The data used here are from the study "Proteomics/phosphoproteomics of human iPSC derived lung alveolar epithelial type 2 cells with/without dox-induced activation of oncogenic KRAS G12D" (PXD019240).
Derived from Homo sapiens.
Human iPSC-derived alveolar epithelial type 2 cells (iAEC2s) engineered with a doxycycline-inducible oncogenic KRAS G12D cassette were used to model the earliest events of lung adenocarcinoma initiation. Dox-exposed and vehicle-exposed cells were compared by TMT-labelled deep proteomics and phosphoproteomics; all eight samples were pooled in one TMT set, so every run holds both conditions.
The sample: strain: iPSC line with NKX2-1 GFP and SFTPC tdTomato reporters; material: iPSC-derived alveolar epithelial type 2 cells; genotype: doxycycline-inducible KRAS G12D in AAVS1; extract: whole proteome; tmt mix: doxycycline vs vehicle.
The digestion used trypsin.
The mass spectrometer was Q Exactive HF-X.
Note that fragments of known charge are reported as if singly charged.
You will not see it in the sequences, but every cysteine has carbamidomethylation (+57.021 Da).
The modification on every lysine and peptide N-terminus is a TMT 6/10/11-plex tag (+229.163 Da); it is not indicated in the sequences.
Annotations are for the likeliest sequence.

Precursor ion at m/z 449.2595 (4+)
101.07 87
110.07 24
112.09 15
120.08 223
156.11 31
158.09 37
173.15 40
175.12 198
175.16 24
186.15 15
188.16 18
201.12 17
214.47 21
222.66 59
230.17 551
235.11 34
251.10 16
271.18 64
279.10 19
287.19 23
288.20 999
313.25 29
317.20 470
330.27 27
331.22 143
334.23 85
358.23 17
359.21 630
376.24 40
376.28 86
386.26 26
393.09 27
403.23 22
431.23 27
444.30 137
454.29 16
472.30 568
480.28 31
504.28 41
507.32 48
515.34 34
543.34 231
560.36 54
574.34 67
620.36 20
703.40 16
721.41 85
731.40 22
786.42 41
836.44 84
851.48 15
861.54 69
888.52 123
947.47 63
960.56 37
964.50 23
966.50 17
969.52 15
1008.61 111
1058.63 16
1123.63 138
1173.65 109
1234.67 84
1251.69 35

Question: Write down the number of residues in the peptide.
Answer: The peptide is 11 residues long.

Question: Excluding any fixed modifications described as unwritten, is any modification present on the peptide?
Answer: Modifications to report: none.

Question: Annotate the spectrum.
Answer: 175.12 is y(1) | 288.20 is y(2) | 403.23 is y(3) | 504.28 is y(4) | 861.54 is y(5) | 1008.61 is y(6) | 1123.63 is y(7) | 1251.69 is y(8) | 359.21 is b(1) | 472.30 is b(2) | 543.34 is b(3) | 786.42 is b(5) | 158.09 is y(1)-NH3 | 271.18 is y(2)-NH3 | 1234.67 is y(8)-NH3 | 454.29 is b(2)-H2O | 331.22 is a(1) | 444.30 is a(2) | 515.34 is a(3) | 574.34 is int KTD | 620.36 is int DFK | 721.41 is int DFKT | 101.07 is Q immonium | 112.09 is R-NH3 immonium | 120.08 is F immonium | 230.17 is cleaved tag

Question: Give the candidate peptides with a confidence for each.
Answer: EIAQDFKTDLR
Estimated confidence: 99%

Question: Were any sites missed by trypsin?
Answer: 1, C-terminal to K7.

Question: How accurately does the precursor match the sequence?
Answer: The error is 0.0 ppm relative to the theoretical m/z of 449.2595.